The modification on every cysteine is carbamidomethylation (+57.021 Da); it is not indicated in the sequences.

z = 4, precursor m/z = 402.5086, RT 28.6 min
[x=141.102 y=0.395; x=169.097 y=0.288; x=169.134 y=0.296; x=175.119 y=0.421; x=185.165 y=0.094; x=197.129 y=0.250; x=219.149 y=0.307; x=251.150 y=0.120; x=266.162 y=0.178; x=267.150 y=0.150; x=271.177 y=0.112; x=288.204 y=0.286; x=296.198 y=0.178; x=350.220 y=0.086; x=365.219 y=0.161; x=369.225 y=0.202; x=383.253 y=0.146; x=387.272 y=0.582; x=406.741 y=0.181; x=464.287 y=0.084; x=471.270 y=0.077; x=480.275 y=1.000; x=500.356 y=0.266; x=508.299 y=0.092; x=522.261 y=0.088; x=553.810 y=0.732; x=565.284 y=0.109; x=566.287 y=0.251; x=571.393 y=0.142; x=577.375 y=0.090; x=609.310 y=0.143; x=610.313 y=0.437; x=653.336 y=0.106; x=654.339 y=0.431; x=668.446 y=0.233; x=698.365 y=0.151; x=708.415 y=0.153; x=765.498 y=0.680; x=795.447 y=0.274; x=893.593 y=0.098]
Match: PAPVVLHKPPAIVLR (almost certain, 99%)
Modifications: none; Molecular formula: C77H131N21O16; Calculated mass: 1606.0083 Da; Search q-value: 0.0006; Measured neutral mass: 1606.005 Da
Assigned peaks:
y(7)	765.498
y(3)	387.272
y(1)	175.119
a(2)	141.102
b(2)	169.097
y(2)	288.204
y(4)	500.356
y(6)	668.446
int(PVV)	296.198
b(4)	365.219
y(7) 2+	383.253
y(5)	571.393
y(2)-NH3	271.177
y(8)	893.593
b(6)	577.375
int(VLH)	350.220
b(5)	464.287

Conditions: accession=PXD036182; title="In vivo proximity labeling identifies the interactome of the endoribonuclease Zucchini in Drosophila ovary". The sample originates from Drosophila melanogaster. Conditions of this sample: material: ovary; genotype: transgenic Zucchini-TurboID; treatment: bait: Zucchini-TurboID; extract: streptavidin-enriched biotinylated peptides. Digestion protease: trypsin. Instrument: Orbitrap Eclipse; fragmentation: HCD.